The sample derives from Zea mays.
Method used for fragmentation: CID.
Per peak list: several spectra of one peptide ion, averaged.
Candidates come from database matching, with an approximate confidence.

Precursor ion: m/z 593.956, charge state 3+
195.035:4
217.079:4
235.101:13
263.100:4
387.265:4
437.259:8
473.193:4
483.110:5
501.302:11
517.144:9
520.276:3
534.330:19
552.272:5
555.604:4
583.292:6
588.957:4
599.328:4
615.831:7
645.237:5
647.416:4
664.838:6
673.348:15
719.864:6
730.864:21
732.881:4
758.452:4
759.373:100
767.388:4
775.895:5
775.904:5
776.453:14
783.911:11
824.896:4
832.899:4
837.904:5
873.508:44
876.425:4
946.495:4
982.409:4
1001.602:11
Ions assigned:
- 387.265: y3 +IVR
- 534.330: y4 +F
- 647.416: y5 +I
- 776.453: y6 +E
- 873.508: y7 +P
- 437.259: y7^2
- 1001.602: y8 +K
- 501.302: y8^2
- 615.831: y10^2 +ND
- 673.348: y11^2 +D
- 730.864: y12^2 +D
- 759.373: y13^2 +G
- 832.899: y14^2 +F
- 555.604: y14^3
- 263.100: b2 +DF
- 758.452: y6-18
- 664.838: y11-17^2
- 235.101: a2
- 473.193: int DNDK
Suggested sequence: DFGDDNDKPEIFIVR
Estimated probability: 0.99
Formula: C79H118N20O27
Monoisotopic mass: 1778.8475 Da
Bond coverage: 11 of 14
Stretches of unproven order: N6-D7, I13-R15